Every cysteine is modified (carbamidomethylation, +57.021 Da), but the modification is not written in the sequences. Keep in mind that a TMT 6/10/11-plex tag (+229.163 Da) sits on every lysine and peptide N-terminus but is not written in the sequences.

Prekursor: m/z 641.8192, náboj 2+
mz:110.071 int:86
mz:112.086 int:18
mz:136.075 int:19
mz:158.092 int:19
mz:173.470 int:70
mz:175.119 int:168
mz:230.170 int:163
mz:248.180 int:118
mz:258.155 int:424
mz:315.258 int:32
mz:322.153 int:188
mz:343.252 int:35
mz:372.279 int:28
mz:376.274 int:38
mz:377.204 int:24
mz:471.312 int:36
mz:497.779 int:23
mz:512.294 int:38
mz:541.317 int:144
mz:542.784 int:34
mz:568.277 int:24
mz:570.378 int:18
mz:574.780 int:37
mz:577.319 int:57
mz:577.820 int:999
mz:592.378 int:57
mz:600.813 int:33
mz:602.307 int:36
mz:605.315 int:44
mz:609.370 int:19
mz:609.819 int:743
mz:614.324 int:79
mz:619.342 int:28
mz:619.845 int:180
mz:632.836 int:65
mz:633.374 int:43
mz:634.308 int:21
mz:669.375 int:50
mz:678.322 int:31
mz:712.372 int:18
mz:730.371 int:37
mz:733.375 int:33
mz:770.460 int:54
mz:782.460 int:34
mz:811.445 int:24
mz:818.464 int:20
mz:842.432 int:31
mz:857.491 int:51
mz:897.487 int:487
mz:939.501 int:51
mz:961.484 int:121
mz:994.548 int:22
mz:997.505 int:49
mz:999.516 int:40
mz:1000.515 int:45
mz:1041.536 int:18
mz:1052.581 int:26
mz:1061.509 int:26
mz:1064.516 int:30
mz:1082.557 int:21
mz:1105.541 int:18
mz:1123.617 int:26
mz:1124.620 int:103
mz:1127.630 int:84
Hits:
1) M[Oxidation]LDQIDM[Oxidation]R, probability 90%
Molecular formula: C49[13C]4H92N13[15N]O18S2
Calculated monoisotopic mass: 1281.6260 Da
Precursor error: -1.7 ppm
Matched intensity: 50%
From protein: ATP-dependent RNA helicase SUB2 (CTHT_0012740, G0S189)
Taxon: Chaetomium thermophilum
Measured neutral mass: 1281.624 Da
Order taken from the database: L2-D3, I5-D6
Annotated peaks:
609.819	prec-CH4SO++
897.487	b(6)-CH4SO
258.155	y(2)-CH4SO
322.153	y(2)
175.119	y(1)
230.170	whole tag
541.317	b(3)-CH4SO
961.484	b(6)
614.324	y(5)-CH4SO
577.319	a(3)
669.375	b(4)-CH4SO
605.315	b(3)
782.460	b(5)-CH4SO
733.375	b(4)
678.322	y(5)
842.432	y(7)-CH4SO
377.204	b(1)
158.092	y(1)-NH3
112.086	immonium R-NH3
Probable second peptide in the scan: LQVAESHIR (2+, m/z 641.38): b(2) 471.312, y(4) 512.294, b(3) 570.378, y(6) 712.372, b(5) 770.460, y(7) 811.445, b(6) 857.491, y(8) 939.501, b(7) 994.548

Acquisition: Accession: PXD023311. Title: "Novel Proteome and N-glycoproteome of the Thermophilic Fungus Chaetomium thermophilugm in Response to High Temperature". In terms of species, the sample is from Thermochaetoides thermophila. Sample conditions: strain: CGMCC 3.17990; material: mycelium; medium: CCM medium; time: 3 days growth; temperature: 30, 50 and 55 °C mixed in one TMT set; fraction: 7. The enzyme used for digestion was trypsin. Data were collected with HCD fragmentation on Q Exactive Plus.